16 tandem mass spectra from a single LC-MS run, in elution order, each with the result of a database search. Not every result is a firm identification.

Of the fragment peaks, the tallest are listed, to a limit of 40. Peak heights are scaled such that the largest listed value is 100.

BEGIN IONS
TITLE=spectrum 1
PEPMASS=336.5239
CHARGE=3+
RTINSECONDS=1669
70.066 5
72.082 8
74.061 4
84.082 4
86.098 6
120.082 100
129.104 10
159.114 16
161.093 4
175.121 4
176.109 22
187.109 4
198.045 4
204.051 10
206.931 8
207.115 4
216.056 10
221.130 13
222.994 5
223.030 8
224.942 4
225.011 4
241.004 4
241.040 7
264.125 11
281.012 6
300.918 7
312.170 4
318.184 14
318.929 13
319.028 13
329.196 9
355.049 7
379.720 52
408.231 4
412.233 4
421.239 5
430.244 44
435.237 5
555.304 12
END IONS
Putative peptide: no peptide assigned
Neutral mass: 1006.550 Da

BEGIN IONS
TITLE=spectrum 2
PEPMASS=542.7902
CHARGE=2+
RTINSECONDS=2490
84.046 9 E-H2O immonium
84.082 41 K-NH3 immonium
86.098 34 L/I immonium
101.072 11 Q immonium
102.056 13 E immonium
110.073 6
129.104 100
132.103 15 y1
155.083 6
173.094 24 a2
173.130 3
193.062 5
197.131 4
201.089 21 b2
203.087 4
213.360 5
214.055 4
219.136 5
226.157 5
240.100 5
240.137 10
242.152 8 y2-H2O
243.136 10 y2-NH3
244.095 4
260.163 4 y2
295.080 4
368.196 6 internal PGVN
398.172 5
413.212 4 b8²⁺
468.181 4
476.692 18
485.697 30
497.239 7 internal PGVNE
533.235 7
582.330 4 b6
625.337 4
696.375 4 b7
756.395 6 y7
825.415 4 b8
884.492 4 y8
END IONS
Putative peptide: AEKPGVNEQL (98%)
Organism: Homo sapiens | Neutral mass: 1083.566 Da

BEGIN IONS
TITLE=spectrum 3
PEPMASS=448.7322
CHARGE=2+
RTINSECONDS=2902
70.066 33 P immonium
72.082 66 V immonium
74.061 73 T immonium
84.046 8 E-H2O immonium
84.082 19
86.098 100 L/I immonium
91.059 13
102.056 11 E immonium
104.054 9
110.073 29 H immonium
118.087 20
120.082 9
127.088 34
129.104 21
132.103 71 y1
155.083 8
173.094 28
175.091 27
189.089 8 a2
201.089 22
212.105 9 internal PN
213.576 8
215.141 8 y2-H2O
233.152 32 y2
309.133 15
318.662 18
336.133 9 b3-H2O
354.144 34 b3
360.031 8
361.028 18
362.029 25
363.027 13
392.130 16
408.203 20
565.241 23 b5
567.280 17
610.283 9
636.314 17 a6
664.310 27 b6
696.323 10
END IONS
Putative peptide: SEHPNVTL (90%)
Organism: Homo sapiens | Neutral mass: 895.450 Da

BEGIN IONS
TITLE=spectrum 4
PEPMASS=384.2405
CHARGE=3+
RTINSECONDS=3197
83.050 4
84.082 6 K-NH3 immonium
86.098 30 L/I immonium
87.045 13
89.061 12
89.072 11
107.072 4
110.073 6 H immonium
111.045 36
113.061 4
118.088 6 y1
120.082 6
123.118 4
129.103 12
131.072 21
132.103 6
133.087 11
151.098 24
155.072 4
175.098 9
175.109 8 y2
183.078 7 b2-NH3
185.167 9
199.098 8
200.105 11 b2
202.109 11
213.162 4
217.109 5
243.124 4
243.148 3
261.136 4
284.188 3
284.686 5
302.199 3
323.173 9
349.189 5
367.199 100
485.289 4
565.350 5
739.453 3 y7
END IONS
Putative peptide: AQIVSKHLVGV (90%)
Organism: Homo sapiens | Neutral mass: 1149.700 Da

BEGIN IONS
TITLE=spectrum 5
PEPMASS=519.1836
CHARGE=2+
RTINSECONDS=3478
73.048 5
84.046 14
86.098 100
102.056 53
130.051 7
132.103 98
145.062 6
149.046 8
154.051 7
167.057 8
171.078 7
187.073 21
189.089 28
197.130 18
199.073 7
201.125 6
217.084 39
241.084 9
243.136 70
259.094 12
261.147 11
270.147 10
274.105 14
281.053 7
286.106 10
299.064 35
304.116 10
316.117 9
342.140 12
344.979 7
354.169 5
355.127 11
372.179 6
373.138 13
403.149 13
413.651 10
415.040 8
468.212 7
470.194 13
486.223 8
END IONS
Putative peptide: not identified
Neutral mass: 1036.353 Da

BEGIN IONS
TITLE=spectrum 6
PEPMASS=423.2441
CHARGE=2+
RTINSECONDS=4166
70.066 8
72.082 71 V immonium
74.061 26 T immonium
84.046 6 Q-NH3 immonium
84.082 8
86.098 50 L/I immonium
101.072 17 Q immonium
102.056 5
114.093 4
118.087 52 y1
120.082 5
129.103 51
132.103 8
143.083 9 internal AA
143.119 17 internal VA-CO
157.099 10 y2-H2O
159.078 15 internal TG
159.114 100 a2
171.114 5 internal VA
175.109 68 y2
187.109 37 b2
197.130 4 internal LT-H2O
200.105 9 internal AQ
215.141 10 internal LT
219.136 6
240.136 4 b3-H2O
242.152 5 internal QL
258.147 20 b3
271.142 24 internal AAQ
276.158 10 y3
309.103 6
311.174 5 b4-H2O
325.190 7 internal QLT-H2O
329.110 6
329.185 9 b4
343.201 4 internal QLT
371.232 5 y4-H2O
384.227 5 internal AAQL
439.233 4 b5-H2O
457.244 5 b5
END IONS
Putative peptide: SVAAQLTGV (95%)
Organism: Homo sapiens | Neutral mass: 844.474 Da

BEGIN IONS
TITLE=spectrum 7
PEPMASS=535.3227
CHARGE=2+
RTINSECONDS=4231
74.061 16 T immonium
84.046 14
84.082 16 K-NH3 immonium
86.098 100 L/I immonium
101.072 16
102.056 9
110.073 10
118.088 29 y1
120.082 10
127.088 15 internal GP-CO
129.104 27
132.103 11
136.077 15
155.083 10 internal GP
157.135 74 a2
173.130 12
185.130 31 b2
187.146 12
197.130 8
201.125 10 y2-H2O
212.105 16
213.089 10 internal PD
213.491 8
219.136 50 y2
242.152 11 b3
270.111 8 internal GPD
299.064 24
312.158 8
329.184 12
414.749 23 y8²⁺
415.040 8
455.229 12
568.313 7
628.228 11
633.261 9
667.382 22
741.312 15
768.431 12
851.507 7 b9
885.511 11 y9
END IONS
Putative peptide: ALGPDGKLVTV (65%); else IQPATVLQTV (15%); else something else (20%)
Neutral mass: 1068.631 Da

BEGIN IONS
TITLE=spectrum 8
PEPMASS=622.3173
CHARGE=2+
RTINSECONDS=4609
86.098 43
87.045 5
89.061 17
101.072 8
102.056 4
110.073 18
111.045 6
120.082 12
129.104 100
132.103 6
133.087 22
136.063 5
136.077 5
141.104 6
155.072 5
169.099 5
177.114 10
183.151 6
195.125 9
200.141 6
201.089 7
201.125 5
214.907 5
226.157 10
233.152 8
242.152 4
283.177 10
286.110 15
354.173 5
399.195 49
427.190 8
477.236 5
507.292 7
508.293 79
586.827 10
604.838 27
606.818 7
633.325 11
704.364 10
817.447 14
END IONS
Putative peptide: unidentified
Neutral mass: 1242.620 Da

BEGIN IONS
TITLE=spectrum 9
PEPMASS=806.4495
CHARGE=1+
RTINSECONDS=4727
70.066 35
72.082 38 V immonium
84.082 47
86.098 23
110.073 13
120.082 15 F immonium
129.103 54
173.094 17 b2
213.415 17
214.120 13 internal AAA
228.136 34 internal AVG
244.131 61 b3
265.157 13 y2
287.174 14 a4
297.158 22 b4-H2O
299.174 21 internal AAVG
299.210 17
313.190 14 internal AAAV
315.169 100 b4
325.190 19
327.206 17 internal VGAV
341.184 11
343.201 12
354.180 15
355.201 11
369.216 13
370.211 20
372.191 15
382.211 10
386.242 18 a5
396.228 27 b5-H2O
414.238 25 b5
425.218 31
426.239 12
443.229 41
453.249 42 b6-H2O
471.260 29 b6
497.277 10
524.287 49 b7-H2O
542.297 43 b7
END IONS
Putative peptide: TAAAVGAVF (95%)
Organism: Homo sapiens | Neutral mass: 805.442 Da

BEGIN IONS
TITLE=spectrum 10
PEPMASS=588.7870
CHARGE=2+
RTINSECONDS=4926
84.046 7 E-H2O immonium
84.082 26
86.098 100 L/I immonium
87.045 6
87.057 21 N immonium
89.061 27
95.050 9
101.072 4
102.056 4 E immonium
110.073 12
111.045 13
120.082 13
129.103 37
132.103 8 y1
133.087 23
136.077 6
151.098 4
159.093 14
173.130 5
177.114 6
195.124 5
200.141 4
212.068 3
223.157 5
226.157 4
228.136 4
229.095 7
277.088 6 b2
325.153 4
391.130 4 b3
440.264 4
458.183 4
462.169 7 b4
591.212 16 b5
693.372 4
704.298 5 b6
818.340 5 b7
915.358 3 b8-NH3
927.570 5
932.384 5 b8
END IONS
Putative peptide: M[Oxidation]ENAEINNII (99%)
Neutral mass: 1175.559 Da

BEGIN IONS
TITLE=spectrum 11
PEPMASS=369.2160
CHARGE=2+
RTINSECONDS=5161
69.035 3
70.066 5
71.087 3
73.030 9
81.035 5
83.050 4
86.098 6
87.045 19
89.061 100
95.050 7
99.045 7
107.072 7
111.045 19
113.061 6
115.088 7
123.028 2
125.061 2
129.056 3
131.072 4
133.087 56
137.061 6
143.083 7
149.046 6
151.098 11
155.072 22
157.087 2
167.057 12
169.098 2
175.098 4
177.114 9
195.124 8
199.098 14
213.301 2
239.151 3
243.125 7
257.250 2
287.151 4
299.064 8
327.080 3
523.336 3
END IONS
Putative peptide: unassigned
Neutral mass: 736.417 Da

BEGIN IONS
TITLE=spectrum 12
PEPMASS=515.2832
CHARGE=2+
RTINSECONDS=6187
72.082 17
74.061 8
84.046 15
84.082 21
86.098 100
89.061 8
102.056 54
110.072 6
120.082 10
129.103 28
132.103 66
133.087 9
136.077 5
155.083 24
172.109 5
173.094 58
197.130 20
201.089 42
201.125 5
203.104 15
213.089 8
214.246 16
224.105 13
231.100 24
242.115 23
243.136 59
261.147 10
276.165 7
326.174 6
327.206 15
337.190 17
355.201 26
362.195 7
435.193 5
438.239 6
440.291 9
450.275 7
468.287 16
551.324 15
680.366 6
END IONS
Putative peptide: unassigned
Neutral mass: 1028.552 Da

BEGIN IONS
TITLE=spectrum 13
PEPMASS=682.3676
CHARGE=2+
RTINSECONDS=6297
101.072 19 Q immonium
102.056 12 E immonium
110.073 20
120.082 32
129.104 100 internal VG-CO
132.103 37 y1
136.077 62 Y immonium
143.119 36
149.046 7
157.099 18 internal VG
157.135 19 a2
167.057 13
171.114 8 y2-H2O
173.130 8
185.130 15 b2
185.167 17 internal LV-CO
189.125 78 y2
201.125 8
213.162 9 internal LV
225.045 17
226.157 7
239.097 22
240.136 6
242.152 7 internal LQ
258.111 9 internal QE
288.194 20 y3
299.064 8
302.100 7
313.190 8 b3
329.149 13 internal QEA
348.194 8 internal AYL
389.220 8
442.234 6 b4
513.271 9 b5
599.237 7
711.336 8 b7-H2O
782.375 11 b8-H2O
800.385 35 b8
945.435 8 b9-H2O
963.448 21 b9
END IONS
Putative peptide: ALQEASEAYLVGL (99%)
Neutral mass: 1362.721 Da

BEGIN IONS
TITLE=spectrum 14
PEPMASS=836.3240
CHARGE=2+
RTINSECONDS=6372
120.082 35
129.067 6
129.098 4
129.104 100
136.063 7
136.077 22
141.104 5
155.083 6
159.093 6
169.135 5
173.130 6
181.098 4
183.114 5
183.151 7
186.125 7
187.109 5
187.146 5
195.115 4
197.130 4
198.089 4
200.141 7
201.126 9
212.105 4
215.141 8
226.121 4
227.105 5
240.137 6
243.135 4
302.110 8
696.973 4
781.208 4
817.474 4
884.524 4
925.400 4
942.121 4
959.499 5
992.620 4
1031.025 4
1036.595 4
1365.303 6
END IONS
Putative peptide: unassigned
Neutral mass: 1670.633 Da

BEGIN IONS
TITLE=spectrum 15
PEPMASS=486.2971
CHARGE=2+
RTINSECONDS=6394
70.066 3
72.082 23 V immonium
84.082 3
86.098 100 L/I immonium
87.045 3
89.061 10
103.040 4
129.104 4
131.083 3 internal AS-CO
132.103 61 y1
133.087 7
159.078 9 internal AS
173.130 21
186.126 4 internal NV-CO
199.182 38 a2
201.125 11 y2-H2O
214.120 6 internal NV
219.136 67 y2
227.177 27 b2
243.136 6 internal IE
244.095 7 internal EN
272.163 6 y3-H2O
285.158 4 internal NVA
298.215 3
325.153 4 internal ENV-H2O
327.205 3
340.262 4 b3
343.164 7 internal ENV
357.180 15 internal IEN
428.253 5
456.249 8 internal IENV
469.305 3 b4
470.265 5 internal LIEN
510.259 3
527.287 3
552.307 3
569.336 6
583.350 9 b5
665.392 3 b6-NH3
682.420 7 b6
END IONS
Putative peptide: LLIENVASL (98%)
Organism: Homo sapiens | Neutral mass: 970.580 Da

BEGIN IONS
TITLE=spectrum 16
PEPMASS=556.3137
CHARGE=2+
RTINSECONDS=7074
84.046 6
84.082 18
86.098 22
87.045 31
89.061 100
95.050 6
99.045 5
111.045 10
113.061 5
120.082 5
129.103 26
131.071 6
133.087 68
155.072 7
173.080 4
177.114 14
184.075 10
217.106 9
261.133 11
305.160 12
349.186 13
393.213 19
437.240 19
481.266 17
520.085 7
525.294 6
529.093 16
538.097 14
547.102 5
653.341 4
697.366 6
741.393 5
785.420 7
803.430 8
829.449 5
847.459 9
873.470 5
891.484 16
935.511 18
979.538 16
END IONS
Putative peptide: no confident match
Neutral mass: 1110.613 Da

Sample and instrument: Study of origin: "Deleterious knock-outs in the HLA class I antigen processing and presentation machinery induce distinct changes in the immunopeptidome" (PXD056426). The sample analysed here came from Homo sapiens. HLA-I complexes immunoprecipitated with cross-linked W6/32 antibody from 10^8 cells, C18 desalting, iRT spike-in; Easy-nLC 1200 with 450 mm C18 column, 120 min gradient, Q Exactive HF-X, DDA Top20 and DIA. Was there a digestion step? No, the peptides were measured without protease treatment. The fragmentation method was HCD.